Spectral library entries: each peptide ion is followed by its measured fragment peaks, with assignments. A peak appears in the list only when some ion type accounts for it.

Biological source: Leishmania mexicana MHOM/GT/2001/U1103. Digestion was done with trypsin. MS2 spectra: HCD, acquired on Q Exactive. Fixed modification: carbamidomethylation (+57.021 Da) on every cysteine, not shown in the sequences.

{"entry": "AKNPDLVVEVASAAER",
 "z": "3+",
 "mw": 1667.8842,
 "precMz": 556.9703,
 "msms": [[183.113, 6, "b2-NH3"], [185.092, 3, "internal PD-CO"], [185.165, 5, "internal LV-CO"], [199.143, 3, "internal VV"], [200.139, 11, "b2"], [201.087, 7, "internal AE"], [201.123, 18, "internal DL-CO"], [212.103, 15, "internal NP"], [213.087, 14, "internal PD"], [213.160, 3, "internal LV"], [229.118, 20, "internal DL"], [230.113, 8, "internal ASA"], [272.124, 2, "internal AAE"], [287.134, 10, "y2-NH3"], [296.170, 2, "b3-H2O"], [301.151, 3, "internal ASAA"], [304.161, 5, "y2"], [311.171, 2, "b6-H2O 2+"], [314.182, 10, "b3"], [326.171, 19, "internal PDL"], [327.130, 6, "internal NPD"], [328.186, 6, "internal DLV"], [358.172, 11, "y3-NH3"], [375.197, 17, "y3"], [425.241, 12, "internal PDLV"], [429.209, 4, "y4-NH3"], [440.213, 15, "internal NPDL"], [446.236, 26, "y4"], [515.257, 3, "y5-H2O"], [516.241, 4, "y5-NH3"], [524.311, 4, "internal PDLVV"], [526.261, 8, "b5"], [533.267, 79, "y5"], [586.294, 8, "y6-H2O"], [604.305, 100, "y6"], [621.332, 6, "b6-H2O"], [622.324, 6, "b6-NH3"], [639.346, 24, "b6"], [653.348, 3, "internal PDLVVE"], [685.361, 4, "y7-H2O"], [703.373, 52, "y7"], [710.423, 4, "a7"], [720.404, 6, "b7-H2O"], [738.415, 35, "b7"], [814.405, 12, "y8-H2O"], [832.416, 41, "y8"], [837.483, 11, "b8"], [931.485, 18, "y9"], [966.525, 12, "b9"]]}
Estimated confidence: 0.99

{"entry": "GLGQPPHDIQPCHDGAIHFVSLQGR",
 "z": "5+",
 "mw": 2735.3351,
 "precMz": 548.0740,
 "msms": [[186.087, 31, "internal GQ"], [195.114, 2, "internal PP"], [201.123, 8, "internal SL"], [207.125, 3, "internal PH-CO"], [219.149, 7, "internal FV-CO"], [228.134, 2, "b3"], [230.095, 6, "internal PC-CO"], [232.141, 7, "y2"], [235.119, 23, "internal PH"], [242.150, 2, "internal IQ"], [244.093, 5, "internal DGA"], [247.144, 2, "internal FV"], [253.094, 19, "internal HD"], [257.140, 7, "internal HF-CO"], [258.090, 2, "internal PC"], [283.140, 3, "internal GQP"], [285.134, 3, "internal HF"], [329.184, 2, "internal SLQ"], [343.173, 8, "y3-NH3"], [350.146, 9, "internal PHD"], [360.199, 11, "y3"], [381.151, 4, "internal HDGA"], [447.199, 26, "internal PPHD"], [463.232, 3, "internal PHDI"], [472.258, 7, "y8 2+"], [473.284, 14, "y4"], [494.235, 15, "internal HDIQ"], [510.176, 8, "internal PCHD"], [543.290, 3, "y5-NH3"], [560.316, 100, "y5"], [591.286, 8, "internal PHDIQ"], [592.827, 6, "y11 2+"], [638.234, 11, "internal PCHDGA"], [650.340, 2, "y12 2+"], [659.383, 85, "y6"], [687.352, 2, "b7"], [688.340, 29, "internal PPHDIQ"], [718.875, 6, "y13 2+"], [798.883, 2, "y14 2+"], [799.383, 3, "y14 2+ isotope"], [806.451, 86, "y7"], [847.414, 9, "y15 2+"], [943.511, 38, "y8"], [1056.598, 8, "y9"], [1127.637, 3, "y10"], [1184.649, 16, "y11"], [1299.682, 9, "y12"], [1300.680, 11, "y12 isotope"], [1436.734, 3, "y13"]]}
Estimated confidence: 0.99